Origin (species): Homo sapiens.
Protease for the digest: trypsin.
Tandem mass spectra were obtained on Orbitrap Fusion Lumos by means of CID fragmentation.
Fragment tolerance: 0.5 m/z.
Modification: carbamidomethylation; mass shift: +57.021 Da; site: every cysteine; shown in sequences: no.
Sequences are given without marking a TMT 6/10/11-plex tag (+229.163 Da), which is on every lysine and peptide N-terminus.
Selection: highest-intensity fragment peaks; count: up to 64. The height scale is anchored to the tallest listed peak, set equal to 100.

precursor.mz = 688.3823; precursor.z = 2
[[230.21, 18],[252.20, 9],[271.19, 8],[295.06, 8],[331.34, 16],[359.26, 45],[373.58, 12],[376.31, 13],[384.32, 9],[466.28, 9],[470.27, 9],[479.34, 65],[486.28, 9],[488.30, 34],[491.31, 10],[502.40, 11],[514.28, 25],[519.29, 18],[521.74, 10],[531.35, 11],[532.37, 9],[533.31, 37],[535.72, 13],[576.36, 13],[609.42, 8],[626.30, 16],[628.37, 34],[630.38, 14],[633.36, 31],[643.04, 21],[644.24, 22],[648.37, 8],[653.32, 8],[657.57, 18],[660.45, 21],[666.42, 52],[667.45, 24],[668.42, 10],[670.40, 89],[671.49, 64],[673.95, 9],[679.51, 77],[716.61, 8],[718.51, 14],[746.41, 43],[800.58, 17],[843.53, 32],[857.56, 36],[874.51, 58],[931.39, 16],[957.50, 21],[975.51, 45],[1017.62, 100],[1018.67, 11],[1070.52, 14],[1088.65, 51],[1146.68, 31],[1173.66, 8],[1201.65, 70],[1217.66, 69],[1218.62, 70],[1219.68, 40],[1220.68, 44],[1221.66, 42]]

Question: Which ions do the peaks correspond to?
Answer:
- 271.19: y2-NH3
- 331.34: a1
- 359.26: b1
- 384.32: y3-NH3
- 491.31: a2
- 502.40: y4
- 519.29: b2
- 576.36: b3
- 630.38: y5
- 633.36: b4
- 679.51: p-H2O++
- 746.41: b5
- 800.58: y7
- 857.56: y8
- 874.51: b6
- 957.50: b7-H2O
- 975.51: b7
- 1017.62: y9
- 1018.67: y9 isotope
- 1070.52: b8-H2O
- 1088.65: b8
- 1173.66: a9
- 1201.65: b9

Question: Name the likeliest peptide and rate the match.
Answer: ECGGLQTLLR (prob. 99%)

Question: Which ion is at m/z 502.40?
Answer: At m/z 502.40 the ion is y4, which denotes the last 4 residues (TLLR), charge 1+.

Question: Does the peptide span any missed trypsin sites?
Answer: Missed cleavages: none.

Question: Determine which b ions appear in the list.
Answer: b1, b2, b3, b4, b5, b6, b7, b8 and b9.